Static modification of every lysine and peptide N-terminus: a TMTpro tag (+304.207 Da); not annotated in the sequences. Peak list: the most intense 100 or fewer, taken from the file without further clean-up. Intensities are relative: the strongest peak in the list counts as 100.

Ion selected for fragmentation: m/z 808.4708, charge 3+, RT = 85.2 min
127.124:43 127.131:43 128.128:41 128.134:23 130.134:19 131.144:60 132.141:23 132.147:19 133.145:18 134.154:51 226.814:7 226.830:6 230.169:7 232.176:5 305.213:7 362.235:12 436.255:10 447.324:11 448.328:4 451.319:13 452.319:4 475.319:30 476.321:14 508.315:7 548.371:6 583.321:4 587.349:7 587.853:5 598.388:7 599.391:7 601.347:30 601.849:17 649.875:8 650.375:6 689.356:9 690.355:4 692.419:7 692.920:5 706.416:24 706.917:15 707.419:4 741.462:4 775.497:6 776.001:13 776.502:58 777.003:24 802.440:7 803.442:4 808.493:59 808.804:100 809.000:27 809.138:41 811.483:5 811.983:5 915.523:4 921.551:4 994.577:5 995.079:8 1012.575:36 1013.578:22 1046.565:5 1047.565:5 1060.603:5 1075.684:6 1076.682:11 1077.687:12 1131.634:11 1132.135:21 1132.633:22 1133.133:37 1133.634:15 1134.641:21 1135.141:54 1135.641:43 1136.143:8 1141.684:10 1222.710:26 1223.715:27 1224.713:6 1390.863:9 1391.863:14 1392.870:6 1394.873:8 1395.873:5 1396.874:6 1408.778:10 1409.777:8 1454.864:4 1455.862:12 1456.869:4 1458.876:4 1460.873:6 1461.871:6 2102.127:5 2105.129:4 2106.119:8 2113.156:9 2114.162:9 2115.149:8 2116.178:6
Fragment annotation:
127.12	tag reporter
127.13	tag reporter
128.13	tag reporter
128.13	tag reporter
130.13	tag reporter
131.14	tag reporter
132.14	tag reporter
132.15	tag reporter
133.15	tag reporter
134.15	tag reporter
305.21	whole tag
436.26	b1
508.32	b3^2
583.32	b2
601.35	b5^2
601.85	b5^2+i
649.88	b6^2
650.38	b6^2+i
689.36	y6
690.36	y6+i
706.42	b7^2
706.92	b7^2+i
707.42	b7^2+2i
802.44	y7
803.44	y7+i
811.48	b9^2
811.98	b9^2+i
915.52	y8
994.58	y15^2
995.08	y15^2+i
1012.58	y9
1013.58	y9+i
1222.71	y11
1223.72	y11+i
1224.71	y11+2i
1408.78	y13
1409.78	y13+i
Peptide call: MFKGEPLPLLSQVAER
Chance of being right: 99%
Molecular formula: C98[13C]14H185N23[15N]4O29S; Error: +0.1 ppm; Observed mass: 2422.391 Da; Order not fixed by the main ion series: G4-E5, S11-R16

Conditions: Enzyme: trypsin. Analysis was carried out on Orbitrap Fusion Lumos.